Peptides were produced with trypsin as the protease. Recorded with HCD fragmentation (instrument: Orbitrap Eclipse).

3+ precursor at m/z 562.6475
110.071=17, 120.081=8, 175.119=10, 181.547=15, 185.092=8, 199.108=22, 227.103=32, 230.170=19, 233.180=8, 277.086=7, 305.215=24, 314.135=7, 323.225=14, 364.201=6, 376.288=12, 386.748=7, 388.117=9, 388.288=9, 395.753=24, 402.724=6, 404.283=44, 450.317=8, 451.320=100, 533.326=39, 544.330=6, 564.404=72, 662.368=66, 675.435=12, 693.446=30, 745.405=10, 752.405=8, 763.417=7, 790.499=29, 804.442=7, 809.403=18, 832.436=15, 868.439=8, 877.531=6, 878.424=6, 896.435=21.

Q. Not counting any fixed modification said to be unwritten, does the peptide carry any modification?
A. Yes (a TMTpro tag on the N-terminus, oxidation on M4 and a TMTpro tag on K9).

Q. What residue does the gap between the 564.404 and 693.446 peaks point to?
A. The spacing comes out at 129.042. That corresponds to glutamate (E), residue mass 129.043.

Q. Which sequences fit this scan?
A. [TMTpro]-VEEM[Oxidation]SPELK[TMTpro]
P(correct): 99%

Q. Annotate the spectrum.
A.
int SP 185.092
int PE-CO 199.108
int PE 227.103
int EM[Oxidation] 277.086
intact tag 305.215
int SPE 314.135
a1 376.288
y4-H2O^2+ 386.748
y4^2+ 395.753
b1 404.283
y1 451.320
b2 533.326
y2 564.404
b3 662.368
y3-H2O 675.435
y3 693.446
b4-CH4SO 745.405
y4 790.499
b4 809.403
b5-CH4SO 832.436
a5 868.439
y5 877.531
b5-H2O 878.424
b5 896.435

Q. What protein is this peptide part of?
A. Ubiquitin carboxyl-terminal hydrolase 34 (Usp34, Q6ZQ93), residues 2027 to 2035.

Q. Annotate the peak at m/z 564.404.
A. Peak at m/z 564.404, assigned y2: the last 2 residues (LK), charge 1+.

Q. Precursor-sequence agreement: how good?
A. m/z (calc) = 562.6474; error = +0.2 ppm.